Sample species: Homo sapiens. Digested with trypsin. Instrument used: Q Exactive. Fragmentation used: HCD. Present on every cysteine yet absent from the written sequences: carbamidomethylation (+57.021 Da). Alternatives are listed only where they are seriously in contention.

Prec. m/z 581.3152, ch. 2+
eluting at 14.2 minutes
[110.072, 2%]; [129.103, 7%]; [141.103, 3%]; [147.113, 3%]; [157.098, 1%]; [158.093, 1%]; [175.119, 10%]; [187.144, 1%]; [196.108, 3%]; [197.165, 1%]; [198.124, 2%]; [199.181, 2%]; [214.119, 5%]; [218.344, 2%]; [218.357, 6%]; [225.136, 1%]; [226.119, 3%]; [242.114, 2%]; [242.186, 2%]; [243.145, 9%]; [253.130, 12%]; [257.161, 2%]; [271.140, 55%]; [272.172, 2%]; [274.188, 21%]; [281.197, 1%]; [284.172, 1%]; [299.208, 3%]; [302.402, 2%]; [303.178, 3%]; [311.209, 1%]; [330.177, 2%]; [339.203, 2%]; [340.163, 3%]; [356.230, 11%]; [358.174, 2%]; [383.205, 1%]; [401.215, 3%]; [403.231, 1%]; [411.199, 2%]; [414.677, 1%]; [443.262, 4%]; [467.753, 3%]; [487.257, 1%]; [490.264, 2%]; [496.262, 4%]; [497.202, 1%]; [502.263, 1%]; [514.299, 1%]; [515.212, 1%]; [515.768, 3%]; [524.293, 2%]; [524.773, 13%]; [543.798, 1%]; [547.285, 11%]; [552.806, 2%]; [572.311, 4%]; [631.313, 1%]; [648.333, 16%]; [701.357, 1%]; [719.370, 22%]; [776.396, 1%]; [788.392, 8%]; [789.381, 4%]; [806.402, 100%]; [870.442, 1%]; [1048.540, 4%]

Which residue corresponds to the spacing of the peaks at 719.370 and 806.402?
The match is serine (S): gap 87.032, residue mass 87.032.

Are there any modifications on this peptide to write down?
Yep: a diglycine remnant of ubiquitin on K2.

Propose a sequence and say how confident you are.
LK[GG]SATGSEVR (0.99)

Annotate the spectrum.
| m/z | ion |
|---|---|
| 806.402 | y8 |
| 719.370 | y7 |
| 274.188 | y2 |
| 648.333 | y6 |
| 524.773 | y9++ |
| 356.230 | b2 |
| 547.285 | y5 |
| 175.119 | y1 |
| 788.392 | y8-H2O |
| 789.381 | y8-NH3 |
| 443.262 | b3 |
| 1048.540 | y9 |
| 572.311 | parent-H2O++ |
| 401.215 | internal-K[GG]SA |
| 515.768 | y9-H2O++ |
| 330.177 | internal-K[GG]S |
| 339.203 | b2-NH3 |
| 257.161 | y2-NH3 |
| 490.264 | y4 |
| 701.357 | y7-H2O |
| 383.205 | internal-K[GG]SA-H2O |
| 870.442 | b8-H2O |
| 502.263 | internal-K[GG]SAT |
| 514.299 | b4 |
| 158.093 | y1-NH3 |
| 403.231 | y3 |